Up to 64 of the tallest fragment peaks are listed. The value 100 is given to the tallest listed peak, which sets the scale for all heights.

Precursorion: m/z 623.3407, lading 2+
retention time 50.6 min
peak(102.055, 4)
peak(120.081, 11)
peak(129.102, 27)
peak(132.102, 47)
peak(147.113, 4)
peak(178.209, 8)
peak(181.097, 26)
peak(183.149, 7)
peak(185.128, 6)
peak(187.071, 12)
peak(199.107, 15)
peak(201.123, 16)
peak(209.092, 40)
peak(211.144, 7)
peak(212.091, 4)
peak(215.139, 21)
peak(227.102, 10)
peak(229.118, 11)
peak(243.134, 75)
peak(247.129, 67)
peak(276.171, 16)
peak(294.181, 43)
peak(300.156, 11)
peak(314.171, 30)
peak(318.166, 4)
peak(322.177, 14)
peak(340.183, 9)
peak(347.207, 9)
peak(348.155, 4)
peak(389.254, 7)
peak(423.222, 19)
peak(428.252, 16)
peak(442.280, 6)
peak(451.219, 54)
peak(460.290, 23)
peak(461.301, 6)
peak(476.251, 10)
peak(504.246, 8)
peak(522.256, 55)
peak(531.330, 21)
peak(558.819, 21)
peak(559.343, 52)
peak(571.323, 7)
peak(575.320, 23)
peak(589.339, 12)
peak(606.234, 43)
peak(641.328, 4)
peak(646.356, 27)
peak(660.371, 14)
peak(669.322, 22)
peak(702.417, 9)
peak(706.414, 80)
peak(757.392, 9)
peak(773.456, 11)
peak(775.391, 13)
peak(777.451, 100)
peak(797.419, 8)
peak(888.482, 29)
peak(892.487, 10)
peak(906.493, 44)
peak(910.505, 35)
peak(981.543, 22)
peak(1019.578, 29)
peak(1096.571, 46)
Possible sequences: {"EPLEAFKLADL": "firm, 99%"}
Modified residues: none
Elemental formula: C58H92N12O18
Cleavages seen: 9 of 10
Precursor neutral mass: 1244.667 Da
Specificity: one end was not made by the enzyme
Assigned peaks:
| m/z | ion |
|---|---|
| 132.102 | y1 |
| 247.129 | y2 |
| 318.166 | y3 |
| 559.343 | y5 |
| 706.414 | y6 |
| 777.451 | y7 |
| 906.493 | y8 |
| 1019.578 | y9 |
| 558.819 | y10^2 |
| 227.102 | b2 |
| 340.183 | b3 |
| 229.118 | y2-H2O |
| 300.156 | y3-H2O |
| 888.482 | y8-H2O |
| 209.092 | b2-H2O |
| 322.177 | b3-H2O |
| 451.219 | b4-H2O |
| 522.256 | b5-H2O |
| 669.322 | b6-H2O |
| 797.419 | b7-H2O |
| 910.505 | b8-H2O |
| 981.543 | b9-H2O |
| 1096.571 | b10-H2O |
| 102.055 | a1 |
| 199.107 | a2 |
| 183.149 | internal PL-CO |
| 185.128 | internal LA |
| 187.071 | internal AD |
| 211.144 | internal PL |
| 215.139 | internal LE-CO |
| 243.134 | internal LE |
| 276.171 | internal FK |
| 314.171 | internal LEA |
| 347.207 | internal AFK |
| 348.155 | internal EAF |
| 389.254 | internal FKL |
| 428.252 | internal KLAD |
| 460.290 | internal AFKL |
| 476.251 | internal EAFK |
| 120.081 | imm. F |
| 461.301 | internal AFKL iso1 |

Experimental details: Conditions of this sample: run type: standard; material: synthetic tryptic peptide pool. Run on Orbitrap Fusion ETD, fragmented with HCD. Source: synthetic peptides.